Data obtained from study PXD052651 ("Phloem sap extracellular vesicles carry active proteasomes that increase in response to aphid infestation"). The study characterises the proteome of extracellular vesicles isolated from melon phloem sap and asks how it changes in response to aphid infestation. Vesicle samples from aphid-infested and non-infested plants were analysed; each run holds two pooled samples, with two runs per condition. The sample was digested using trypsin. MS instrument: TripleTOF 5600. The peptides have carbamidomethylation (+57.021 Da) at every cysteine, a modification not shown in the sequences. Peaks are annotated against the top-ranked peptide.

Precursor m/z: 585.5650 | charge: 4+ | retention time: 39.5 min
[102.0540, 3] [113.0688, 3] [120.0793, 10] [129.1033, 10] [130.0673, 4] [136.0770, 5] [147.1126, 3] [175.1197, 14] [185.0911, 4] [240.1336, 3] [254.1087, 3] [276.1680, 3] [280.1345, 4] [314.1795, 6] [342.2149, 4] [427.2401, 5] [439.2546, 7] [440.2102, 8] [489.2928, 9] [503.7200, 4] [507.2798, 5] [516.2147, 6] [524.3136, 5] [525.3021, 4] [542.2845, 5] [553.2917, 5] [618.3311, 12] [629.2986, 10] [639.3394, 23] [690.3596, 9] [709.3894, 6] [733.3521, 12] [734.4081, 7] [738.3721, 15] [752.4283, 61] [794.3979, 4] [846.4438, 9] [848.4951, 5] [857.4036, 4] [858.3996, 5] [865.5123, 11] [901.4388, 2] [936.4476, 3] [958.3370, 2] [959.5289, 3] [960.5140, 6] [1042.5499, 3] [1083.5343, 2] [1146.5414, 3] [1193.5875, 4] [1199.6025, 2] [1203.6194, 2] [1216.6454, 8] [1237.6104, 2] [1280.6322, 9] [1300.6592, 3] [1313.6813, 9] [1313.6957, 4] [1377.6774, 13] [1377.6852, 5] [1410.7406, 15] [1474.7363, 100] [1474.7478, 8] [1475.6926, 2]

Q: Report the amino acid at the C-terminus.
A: Arginine, symbol R.

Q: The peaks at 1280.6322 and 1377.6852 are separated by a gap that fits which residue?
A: The distance between the peaks is 97.0530, which fits the residue mass of proline (P), 97.0528.

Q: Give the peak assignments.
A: y1 at 175.1197 | y3 at 489.2928 | y4 at 618.3311 | y5 at 733.3521 | y6 at 846.4438 | y7 at 959.5289 | y9 at 1193.5875 | y10 at 1280.6322 | y11 at 1377.6852 | y12 at 1474.7363 | y13²⁺ at 794.3979 | b3 at 314.1795 | b5 at 524.3136 | b6 at 639.3394 | b7 at 752.4283 | b8 at 865.5123 | y11-CH4SO at 1313.6813 | y12-CH4SO at 1410.7406 | b7-H2O at 734.4081 | b8-NH3 at 848.4951 | b12-NH3 at 1216.6454 | internal-PS at 185.0911 | internal-PLDL at 439.2546 | internal-NPLD at 440.2102 | internal-PPSSM(+15.99) at 516.2147 | internal-PPSSM(+15.99)I at 629.2986 | imm E at 102.0540

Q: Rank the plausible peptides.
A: AKNPLDLLPPSSM(+15.99)ILDEWKR (prob. 99%)

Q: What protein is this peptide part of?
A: Elongation factor 1-gamma-like (E5676_scaffold18G001000, A0A5A7UZA7), residues 250 to 269.

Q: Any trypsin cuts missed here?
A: Missed cleavage count: 2; located after K2 and K19.

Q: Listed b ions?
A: b3, b5, b6, b7 and b8.